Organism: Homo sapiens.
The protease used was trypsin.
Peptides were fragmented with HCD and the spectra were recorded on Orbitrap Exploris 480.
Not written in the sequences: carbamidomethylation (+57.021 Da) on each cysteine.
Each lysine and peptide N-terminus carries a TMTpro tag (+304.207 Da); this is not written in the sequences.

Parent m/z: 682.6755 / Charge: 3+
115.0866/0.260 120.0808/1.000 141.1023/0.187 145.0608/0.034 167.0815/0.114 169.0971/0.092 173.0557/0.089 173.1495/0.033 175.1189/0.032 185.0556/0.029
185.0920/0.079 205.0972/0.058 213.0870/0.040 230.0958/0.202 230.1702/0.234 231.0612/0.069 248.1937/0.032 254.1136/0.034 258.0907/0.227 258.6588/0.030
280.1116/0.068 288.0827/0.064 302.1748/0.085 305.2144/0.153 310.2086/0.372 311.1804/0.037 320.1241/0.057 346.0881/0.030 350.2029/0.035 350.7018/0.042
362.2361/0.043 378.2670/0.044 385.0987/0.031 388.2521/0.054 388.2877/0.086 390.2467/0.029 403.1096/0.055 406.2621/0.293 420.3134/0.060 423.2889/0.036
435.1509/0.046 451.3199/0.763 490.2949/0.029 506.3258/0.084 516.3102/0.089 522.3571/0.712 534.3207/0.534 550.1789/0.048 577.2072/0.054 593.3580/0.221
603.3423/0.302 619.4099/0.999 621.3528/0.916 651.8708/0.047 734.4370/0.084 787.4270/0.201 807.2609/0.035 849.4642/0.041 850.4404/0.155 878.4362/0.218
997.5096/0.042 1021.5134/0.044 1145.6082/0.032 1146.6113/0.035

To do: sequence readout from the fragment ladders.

The precursor appears at m/z 682.6755 with charge 3+; its neutral mass is 2045.005 Da.

y ions read from the C-terminal end; the starting point is water plus a proton (19.018):
y1 451.3199: +432.3021 = K(+304.21)
y2 522.3571: +71.0372 = A
y3 619.4099: +97.0528 = P
y4 734.4370: +115.0271 = D
y5 849.4642: +115.0272 = D
y7 1021.5134: +172.0492 = maybe D + G; order not shown
From the final y ion to the full peptide (MH+): 1024.50 = unidentified residues

b series, N-terminal end first, starting from the mass of a proton (1.007):
b1 406.2621: +405.2548 = T with the terminal +304.21
b2 534.3207: +128.0586 = Q
b3 621.3528: +87.0321 = S
b5 878.4362: +257.0834 = maybe C(+57.02) + P, or E + Q; order not shown

Across the two ladders, b 878.4362 to the complement of y 1021.5134: 147.07 = F

That gives TQS<257.0834>F<172.0492>DDPAK; these steps do not settle the rest.

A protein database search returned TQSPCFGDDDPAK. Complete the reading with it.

257.0834: PC[Carbamidomethyl], 257.083 by calculation
172.0492: GD, 172.048 by calculation
Total: 2045.002 Da calculated, 2045.005 Da from the precursor.

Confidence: 99%
Fragment assignments: 120.0808 [immonium F], 619.4099 [y3], 621.3528 [b3], 451.3199 [y1], 522.3571 [y2], 534.3207 [b2], 310.2086 [y3^2], 603.3423 [b3-H2O], 406.2621 [b1], 258.0907 [internal-PC], 593.3580 [a3], 878.4362 [b5], 230.0958 [internal-PC-CO], 141.1023 [internal-PA-CO], 850.4404 [a5], 305.2144 [tag ion], 167.0815 [internal-SP-H2O], 169.0971 [internal-PA], 516.3102 [b2-H2O], 173.0557 [internal-GD], 506.3258 [a2], 734.4370 [y4], 185.0920 [internal-SP], 231.0612 [internal-DD], 288.0827 [internal-GDD], 205.0972 [internal-FG], 320.1241 [internal-FGD], 403.1096 [internal-GDDD], 577.2072 [internal-PCFGD], 435.1509 [internal-FGDD], 378.2670 [a1], 1021.5134 [y7], 849.4642 [y5], 213.0870 [internal-DP], 145.0608 [internal-GD-CO], 346.0881 [internal-DDD]